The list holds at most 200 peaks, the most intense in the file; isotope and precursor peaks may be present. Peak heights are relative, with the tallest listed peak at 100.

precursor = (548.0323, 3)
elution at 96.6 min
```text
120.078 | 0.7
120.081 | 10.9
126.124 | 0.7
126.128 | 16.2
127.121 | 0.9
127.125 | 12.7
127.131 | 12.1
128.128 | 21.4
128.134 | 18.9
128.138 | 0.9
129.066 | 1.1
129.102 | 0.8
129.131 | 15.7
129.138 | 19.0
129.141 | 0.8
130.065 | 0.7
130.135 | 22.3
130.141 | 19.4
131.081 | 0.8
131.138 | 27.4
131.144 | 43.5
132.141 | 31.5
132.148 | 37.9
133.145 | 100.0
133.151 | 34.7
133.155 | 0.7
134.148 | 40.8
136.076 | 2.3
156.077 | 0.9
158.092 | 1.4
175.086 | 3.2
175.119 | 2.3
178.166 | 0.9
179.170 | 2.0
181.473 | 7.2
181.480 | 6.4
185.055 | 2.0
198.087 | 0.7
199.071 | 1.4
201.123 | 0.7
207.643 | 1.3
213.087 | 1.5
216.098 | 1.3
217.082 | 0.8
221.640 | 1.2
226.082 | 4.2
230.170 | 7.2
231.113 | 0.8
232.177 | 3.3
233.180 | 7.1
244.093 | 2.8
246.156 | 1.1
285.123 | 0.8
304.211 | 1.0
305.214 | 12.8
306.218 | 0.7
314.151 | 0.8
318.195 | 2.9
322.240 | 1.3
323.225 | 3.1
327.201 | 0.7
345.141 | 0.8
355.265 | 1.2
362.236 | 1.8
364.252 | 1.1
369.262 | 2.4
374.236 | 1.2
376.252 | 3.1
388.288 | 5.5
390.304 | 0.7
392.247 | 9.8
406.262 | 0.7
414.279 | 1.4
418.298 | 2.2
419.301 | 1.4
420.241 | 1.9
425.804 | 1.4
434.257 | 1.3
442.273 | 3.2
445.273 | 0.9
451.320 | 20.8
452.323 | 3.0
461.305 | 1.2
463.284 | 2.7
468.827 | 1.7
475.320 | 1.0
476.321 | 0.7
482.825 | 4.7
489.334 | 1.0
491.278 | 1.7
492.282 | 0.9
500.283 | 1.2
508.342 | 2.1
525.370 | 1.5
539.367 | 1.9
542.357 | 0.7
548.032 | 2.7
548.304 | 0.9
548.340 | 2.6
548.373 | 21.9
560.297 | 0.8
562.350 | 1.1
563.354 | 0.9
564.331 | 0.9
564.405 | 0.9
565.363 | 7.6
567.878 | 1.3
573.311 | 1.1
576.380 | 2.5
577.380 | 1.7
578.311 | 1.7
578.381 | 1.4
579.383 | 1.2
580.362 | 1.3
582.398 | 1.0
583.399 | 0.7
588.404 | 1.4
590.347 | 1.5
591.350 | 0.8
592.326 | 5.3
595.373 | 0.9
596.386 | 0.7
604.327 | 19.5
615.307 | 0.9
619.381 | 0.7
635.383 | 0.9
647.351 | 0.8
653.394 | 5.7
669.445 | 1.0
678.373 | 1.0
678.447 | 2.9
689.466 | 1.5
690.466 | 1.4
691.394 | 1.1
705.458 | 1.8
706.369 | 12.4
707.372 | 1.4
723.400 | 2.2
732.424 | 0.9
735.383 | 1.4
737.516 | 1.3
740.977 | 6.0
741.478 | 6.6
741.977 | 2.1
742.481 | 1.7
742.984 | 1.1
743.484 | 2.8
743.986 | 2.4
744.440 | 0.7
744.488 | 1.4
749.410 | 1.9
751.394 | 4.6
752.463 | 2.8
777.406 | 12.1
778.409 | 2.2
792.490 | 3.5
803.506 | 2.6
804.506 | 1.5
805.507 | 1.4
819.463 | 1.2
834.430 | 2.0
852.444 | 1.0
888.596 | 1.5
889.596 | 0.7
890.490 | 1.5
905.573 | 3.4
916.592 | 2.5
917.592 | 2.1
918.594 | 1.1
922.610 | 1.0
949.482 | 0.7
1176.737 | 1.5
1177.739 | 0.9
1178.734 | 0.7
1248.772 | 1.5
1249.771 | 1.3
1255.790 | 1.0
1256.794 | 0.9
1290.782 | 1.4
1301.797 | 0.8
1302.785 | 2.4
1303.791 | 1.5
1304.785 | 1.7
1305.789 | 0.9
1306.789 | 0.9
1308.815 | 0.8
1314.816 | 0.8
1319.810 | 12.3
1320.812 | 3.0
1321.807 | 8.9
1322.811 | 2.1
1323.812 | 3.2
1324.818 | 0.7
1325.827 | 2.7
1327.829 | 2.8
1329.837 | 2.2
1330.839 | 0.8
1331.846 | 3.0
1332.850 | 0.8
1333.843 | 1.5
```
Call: (tmtpro)-K(tmtpro)LNIGGK(tmtpro) [very strong]
Chemical formula: C56[13C]21H135N13[15N]6O18
Calculated mass: 1641.0759 Da
Mass error: -0.5 ppm
Intensity explained: 59%
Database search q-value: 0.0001
Order not shown by the fragments: none
Interpreted peaks: 126.124 tag reporter, 126.128 tag reporter, 127.121 tag reporter, 127.125 tag reporter, 127.131 tag reporter, 128.128 tag reporter, 128.134 tag reporter, 128.138 tag reporter, 129.131 tag reporter, 129.138 tag reporter, 129.141 tag reporter, 130.135 tag reporter, 130.141 tag reporter, 131.138 tag reporter, 131.144 tag reporter, 132.141 tag reporter, 132.148 tag reporter, 133.145 tag reporter, 133.151 tag reporter, 133.155 tag reporter, 134.148 tag reporter, 305.214 intact tag, 306.218 intact tag M+1, 369.262 b(1)++, 425.804 b(2)++, 451.320 y(1)+, 452.323 y(1)+ M+1, 482.825 b(3)++, 508.342 y(2)+, 539.367 b(4)++, 542.357 prec-NH3+++, 548.032 prec+++, 565.363 y(3)+, 567.878 b(5)++, 596.386 b(6)++, 678.447 y(4)+, 737.516 b(1)+, 792.490 y(5)+, 905.573 y(6)+

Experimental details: Species in the dataset: Homo sapiens and Mus musculus. The study tests whether the enzyme PCMT1 forms the C-terminal cyclic imide degron recognised by cereblon (CRBN), and how PCMT1 and CRBN regulate substrates such as GLUL and PPA1. The deposited runs are high-pH fractions of one TMT-multiplexed proteome of hippocampus from wild-type and Crbn knockout mice, with 4 mice per genotype. The proteins had been digested by trypsin. Spectra from Orbitrap Eclipse, fragmentation method HCD.